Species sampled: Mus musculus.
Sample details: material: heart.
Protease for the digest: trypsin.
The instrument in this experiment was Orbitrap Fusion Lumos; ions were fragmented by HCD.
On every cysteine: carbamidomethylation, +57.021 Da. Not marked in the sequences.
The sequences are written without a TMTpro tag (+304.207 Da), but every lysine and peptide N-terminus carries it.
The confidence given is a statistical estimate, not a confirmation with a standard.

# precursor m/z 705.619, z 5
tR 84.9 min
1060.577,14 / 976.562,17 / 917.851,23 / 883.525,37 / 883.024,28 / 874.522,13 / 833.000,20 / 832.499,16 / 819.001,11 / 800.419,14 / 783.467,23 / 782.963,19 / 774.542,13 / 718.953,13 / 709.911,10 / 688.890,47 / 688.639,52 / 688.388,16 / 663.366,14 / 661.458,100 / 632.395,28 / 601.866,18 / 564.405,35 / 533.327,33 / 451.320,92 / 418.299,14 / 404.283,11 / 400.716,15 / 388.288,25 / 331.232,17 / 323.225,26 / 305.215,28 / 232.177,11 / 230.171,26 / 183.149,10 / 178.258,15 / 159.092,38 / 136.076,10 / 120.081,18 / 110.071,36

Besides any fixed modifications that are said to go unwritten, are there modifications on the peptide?
No modifications to list.

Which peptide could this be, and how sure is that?
IDVPFIGRPPPAVTWHKDDIPLK
Est. probability: 0.99

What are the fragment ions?
y1 at 451.320; y2 at 564.405; y3 at 661.458; y3(2+) at 331.232; y4 at 774.542; y7(2+) at 718.953; y18(3+) at 883.525; b1 at 418.299; b2 at 533.327; b3 at 632.395; b8(2+) at 601.866; b12(2+) at 782.963; b13(2+) at 832.499; b14(2+) at 883.024; internal KDD at 663.366; internal HKDD at 800.419; imm H at 110.071; imm F at 120.081; imm W at 159.092; cleaved tag at 305.215; b12(2+)+i at 783.467; b13(2+)+i at 833.000

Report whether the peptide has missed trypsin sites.
1; cleavage was missed after K17.

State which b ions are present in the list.
b1, b2, b3, b8, b12, b13 and b14.

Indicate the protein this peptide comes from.
Titin (Ttn, A2ASS6), residues 23956 to 23978.